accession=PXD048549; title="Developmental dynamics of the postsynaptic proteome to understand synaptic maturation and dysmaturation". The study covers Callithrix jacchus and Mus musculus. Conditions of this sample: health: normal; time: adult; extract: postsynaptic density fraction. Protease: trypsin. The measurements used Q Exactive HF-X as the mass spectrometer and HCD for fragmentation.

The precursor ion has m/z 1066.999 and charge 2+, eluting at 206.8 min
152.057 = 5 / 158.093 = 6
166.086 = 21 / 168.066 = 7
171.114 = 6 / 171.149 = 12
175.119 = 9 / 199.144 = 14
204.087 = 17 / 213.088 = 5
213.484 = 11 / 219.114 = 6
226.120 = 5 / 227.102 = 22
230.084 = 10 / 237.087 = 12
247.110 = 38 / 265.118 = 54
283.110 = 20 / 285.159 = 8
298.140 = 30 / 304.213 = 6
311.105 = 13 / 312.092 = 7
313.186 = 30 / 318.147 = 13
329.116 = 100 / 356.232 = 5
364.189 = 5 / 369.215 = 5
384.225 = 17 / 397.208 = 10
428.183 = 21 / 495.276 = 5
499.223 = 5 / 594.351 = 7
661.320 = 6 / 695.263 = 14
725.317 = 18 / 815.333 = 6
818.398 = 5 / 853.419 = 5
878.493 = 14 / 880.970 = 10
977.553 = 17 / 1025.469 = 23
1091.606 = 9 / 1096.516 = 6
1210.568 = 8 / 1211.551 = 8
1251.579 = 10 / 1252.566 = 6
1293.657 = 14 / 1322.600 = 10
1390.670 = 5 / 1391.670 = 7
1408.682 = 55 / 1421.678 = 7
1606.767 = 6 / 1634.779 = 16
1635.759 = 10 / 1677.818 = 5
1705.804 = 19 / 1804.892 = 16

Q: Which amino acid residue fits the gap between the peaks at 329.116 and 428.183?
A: The gap comes to 99.067. The residue that fits is valine (V), residue mass 99.068.

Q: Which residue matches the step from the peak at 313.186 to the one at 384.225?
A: Observed difference: 71.039. Matching residue: alanine (A). Residue mass: 71.037.

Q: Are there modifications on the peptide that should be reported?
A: Yes. Modification list: oxidation on M18.

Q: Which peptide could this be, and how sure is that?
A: VVNAPIFHVNSDDPEAVM(+15.99)Y (prob. 0.99)

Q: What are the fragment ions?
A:
ion	m/z
y2	329.116
b13	1408.682
y2-CH4SO	265.118
int. VM(+15.99)	247.110
b3	313.186
int. PEA	298.140
int. PE	227.102
y3	428.183
b16	1705.804
y6	725.317
b9	977.553
b4	384.225
b17	1804.892
b15	1634.779
b8	878.493
b2	199.144
b12	1293.657
int. AVM(+15.99)	318.147
y2-H2O	311.105
a2	171.149
int. PEAV	397.208
b10	1091.606
b13-NH3	1391.670
b6	594.351
int. AV	171.114
y6-CH4SO	661.320
int. VM(+15.99)-CO	219.114
b13-H2O	1390.670
y4	499.223
int. DP	213.088
y3-CH4SO	364.189
a16	1677.818
b16^2+	853.419

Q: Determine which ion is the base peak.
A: m/z 329.116 is identified as y2, representing the last 2 residues (MY), charge 1+.